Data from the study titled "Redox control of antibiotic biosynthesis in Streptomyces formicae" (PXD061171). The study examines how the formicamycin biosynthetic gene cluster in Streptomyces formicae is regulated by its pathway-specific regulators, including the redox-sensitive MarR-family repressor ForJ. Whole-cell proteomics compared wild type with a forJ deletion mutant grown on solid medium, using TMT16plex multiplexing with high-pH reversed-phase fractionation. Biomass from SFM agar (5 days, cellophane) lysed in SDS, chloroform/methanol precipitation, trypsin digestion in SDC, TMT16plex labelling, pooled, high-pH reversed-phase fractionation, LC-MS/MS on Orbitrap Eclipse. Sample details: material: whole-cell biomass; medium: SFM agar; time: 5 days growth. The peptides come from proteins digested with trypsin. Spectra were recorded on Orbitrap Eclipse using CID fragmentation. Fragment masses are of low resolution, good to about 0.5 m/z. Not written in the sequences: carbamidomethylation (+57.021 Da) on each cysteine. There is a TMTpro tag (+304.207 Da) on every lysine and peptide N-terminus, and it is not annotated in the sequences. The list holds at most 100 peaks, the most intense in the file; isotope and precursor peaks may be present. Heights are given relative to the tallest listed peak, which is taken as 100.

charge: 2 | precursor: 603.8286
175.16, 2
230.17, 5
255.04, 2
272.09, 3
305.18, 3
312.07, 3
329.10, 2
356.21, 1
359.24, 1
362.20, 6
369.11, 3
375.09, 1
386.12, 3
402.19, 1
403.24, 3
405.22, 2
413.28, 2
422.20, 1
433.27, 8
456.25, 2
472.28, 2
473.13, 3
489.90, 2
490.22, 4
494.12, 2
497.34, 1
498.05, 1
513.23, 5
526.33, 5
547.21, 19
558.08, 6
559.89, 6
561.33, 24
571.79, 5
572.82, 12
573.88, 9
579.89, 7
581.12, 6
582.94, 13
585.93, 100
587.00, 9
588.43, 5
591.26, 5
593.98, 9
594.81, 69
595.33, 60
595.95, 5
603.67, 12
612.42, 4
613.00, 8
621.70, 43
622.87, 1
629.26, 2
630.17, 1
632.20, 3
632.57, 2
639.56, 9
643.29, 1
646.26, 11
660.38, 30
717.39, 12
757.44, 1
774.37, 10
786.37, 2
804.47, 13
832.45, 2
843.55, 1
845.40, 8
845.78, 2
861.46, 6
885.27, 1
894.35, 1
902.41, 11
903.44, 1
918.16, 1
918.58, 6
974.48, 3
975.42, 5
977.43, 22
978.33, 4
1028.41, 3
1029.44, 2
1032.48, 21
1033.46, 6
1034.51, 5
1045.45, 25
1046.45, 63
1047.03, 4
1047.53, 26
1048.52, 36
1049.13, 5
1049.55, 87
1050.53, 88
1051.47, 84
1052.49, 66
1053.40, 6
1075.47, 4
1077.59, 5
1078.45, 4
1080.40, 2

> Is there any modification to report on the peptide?
No.

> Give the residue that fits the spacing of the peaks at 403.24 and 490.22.
The interval measures 86.98 and matches serine (S), residue mass 87.03.

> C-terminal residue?
Arginine, symbol R.

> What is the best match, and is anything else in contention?
GAQVGSGGNR, 0.99

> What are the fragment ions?
ion	m/z
y(2)-NH3	272.09
y(3)-NH3	329.10
b(1)	362.20
y(4)-NH3	386.12
y(4)	403.24
a(2)	405.22
b(2)	433.27
y(5)	490.22
y(6)	547.21
b(3)	561.33
prec-H2O²⁺	594.81
y(7)	646.26
b(4)	660.38
b(5)	717.39
y(8)	774.37
b(6)	804.47
y(9)	845.40
b(7)	861.46
b(8)	918.58
b(9)	1032.48
b(9) iso1	1033.46

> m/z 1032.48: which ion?
m/z 1032.48 is identified as b(9), representing the first 9 residues (GAQVGSGGN), charge 1+.

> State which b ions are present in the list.
b1, b2, b3, b4, b5, b6, b7, b8 and b9.